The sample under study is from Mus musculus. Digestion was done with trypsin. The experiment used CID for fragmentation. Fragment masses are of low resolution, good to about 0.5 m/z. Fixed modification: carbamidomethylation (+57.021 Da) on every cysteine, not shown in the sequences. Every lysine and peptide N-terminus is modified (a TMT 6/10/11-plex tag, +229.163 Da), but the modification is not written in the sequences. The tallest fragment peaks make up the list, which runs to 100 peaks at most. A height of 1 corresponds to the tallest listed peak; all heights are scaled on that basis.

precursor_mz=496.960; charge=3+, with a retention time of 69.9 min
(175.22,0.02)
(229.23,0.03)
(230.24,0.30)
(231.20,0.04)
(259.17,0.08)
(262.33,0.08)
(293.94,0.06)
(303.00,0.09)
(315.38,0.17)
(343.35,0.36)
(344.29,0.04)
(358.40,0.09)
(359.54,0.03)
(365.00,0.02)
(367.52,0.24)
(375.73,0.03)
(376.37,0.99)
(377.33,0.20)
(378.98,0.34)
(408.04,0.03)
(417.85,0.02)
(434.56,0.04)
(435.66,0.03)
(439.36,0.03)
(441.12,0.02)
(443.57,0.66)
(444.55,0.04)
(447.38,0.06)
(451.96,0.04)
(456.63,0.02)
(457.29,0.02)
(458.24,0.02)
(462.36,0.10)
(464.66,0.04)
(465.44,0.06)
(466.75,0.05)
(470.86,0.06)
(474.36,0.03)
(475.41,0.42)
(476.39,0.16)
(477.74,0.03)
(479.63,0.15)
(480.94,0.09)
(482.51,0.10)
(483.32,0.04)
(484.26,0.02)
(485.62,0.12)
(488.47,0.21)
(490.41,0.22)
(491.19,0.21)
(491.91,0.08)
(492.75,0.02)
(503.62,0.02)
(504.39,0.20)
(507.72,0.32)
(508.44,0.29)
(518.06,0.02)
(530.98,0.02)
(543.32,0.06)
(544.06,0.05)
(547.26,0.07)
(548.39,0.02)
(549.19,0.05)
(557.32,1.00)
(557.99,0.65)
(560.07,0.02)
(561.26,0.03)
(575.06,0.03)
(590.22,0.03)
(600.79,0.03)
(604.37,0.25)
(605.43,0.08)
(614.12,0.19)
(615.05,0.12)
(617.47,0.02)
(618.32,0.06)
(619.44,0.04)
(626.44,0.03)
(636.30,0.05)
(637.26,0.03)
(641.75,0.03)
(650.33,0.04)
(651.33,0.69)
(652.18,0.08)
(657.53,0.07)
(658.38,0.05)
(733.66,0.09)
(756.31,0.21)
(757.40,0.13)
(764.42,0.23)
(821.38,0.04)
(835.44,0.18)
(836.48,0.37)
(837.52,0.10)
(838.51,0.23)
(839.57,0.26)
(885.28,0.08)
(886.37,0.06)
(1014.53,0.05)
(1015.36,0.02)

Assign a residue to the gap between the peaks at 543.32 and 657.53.
The observed gap, 114.21, agrees with the residue mass of asparagine (N), 114.04.

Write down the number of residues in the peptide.
9 residues in total.

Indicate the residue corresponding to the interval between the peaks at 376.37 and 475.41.
The step is 99.04; valine (V) has residue mass 99.07 and matches it.

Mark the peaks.
376.37	y(1) +K
475.41	y(2) +V
604.37	y(3) +E
303.00	y(3)++
367.52	y(4)++ +E
343.35	b(1) +I
543.32	b(3) +AE
657.53	b(4) +N
378.98	b(5)++ +V
443.57	b(6)++ +E
1014.53	b(7) +E
507.72	b(7)++
557.32	b(8)++ +V
315.38	a(1)
358.40	y(4)-H2O++ or y(1)-H2O
377.33	y(1) isotope
476.39	y(2) isotope
605.43	y(3) isotope
1015.36	b(7) isotope

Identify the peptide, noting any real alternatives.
{"IAENVEEVK": 0.99}